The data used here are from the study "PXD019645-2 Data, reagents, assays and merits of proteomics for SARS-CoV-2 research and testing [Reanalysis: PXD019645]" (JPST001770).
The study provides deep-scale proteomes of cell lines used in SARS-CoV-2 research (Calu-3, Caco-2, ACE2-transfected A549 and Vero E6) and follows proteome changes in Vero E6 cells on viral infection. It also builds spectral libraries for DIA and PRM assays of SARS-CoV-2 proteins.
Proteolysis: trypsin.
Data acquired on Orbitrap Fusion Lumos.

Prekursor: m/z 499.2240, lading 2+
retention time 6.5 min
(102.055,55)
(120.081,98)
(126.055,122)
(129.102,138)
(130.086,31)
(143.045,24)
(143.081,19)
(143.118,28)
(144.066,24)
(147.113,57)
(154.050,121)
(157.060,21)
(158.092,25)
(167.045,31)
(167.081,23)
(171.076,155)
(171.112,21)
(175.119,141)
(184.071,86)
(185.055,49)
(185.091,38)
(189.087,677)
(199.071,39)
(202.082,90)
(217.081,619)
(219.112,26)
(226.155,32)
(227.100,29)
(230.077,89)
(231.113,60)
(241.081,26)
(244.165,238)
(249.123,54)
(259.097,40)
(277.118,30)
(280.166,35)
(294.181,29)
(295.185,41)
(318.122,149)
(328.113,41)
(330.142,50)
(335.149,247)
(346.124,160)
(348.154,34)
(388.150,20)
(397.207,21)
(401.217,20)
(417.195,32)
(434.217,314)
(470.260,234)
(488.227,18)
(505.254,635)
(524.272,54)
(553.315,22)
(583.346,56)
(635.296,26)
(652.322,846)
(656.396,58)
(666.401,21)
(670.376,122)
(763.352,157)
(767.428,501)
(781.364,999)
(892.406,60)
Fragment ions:
- 102.06: immonium E
- 120.08: immonium F
- 143.12: int. AV-CO
- 158.09: y1-NH3
- 171.11: int. AV
- 175.12: y1
- 189.09: a2
- 199.07: b2-H2O
- 217.08: b2
- 219.11: int. FA
- 249.12: int. EF-CO
- 277.12: int. EF
- 318.12: y2-NH3
- 328.11: b3-H2O
- 330.14: int. EFA-H2O
- 335.15: y2
- 346.12: b3
- 348.15: int. EFA
- 417.20: y3-NH3
- 434.22: y3
- 488.23: y4-NH3
- 505.25: y4
- 635.30: y5-NH3
- 652.32: y5
- 763.35: y6-H2O
- 781.36: y6
Leading candidate: SEEFAVC[+57.0215]R (99%)
Formula: C41H64N12O15S
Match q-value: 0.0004
Residues whose order the peaks leave open: S1-E2